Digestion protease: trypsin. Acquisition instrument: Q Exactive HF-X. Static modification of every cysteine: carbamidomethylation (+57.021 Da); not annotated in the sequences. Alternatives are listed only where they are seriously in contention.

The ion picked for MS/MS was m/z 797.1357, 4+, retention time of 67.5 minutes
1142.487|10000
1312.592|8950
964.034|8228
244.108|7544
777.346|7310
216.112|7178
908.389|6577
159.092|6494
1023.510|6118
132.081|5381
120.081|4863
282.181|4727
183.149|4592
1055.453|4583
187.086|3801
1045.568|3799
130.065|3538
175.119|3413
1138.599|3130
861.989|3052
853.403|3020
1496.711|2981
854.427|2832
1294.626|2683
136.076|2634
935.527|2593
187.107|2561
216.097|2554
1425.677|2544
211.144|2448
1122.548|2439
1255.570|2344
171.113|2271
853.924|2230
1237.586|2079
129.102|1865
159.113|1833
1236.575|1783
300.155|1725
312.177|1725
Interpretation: GWNTLGAHSGPTWNPIAIGISFMGNYMHR
Confidence in the match: very likely
Modified residues: none
Chemical formula: C144H209N41O38S2
Precursor error: +0.4 ppm
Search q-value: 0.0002
Residues the ladder does not order: G1-W2, N3-N14, P15-I16, G24-M27
Fragment assignments:
  175.119 y1
  312.177 y2
  777.346 y6
  908.389 y7
  1055.453 y8
  1142.487 y9
  1255.570 y10
  1312.592 y11
  1425.677 y12
  1496.711 y13
  853.924 y15 2+
  244.108 b2
  1122.548 y20-H2O 2+
  216.112 a2
  171.113 int(LG)
  183.149 int(PI-CO)
  211.144 int(PI)
  216.097 int(NT)
  282.181 int(PIA)
  120.081 Imm-F
  136.076 Imm-Y
  159.092 Imm-W
  854.427 y15 2+ isotope